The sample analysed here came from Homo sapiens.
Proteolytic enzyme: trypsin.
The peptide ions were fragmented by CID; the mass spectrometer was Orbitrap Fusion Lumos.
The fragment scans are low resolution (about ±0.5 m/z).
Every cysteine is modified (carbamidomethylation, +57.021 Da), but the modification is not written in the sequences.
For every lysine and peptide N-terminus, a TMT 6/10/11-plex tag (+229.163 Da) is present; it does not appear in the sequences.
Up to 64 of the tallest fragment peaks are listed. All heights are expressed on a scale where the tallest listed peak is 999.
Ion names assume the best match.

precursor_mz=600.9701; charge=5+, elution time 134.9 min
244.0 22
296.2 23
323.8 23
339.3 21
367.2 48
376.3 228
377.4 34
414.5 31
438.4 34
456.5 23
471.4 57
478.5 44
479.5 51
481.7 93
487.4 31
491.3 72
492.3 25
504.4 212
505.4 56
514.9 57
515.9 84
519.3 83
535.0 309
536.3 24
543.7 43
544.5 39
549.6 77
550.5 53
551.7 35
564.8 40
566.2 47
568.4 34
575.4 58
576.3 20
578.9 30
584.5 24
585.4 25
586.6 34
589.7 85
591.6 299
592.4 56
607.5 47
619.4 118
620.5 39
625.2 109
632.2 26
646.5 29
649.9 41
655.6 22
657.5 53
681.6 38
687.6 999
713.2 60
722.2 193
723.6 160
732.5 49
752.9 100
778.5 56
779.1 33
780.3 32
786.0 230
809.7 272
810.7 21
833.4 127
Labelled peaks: 376.3 = y1 +K, 504.4 = y2 +Q, 575.4 = y3 +A, 646.5 = y4 +A, 723.6 = y9 2+, 722.2 = b8 2+, 687.6 = b11 3+ +LFK, 752.9 = b13 3+ +PV, 786.0 = b14 3+ +V, 809.7 = b15 3+ +A, 833.4 = b16 3+ +A, 535.0 = b5-H2O 2+, 377.4 = y1 isotope, 505.4 = y2 isotope, 576.3 = y3 isotope
Sequences that fit:
1. KELQELNELFKPVVAAQK, probability 99%
Mods: only the fixed ones; Chemical formula: C127[13C]16H238N28[15N]4O36; Cleavages seen: 8 of 17; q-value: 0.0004; Protein's organism: Homo sapiens; Measured neutral mass: 2999.814 Da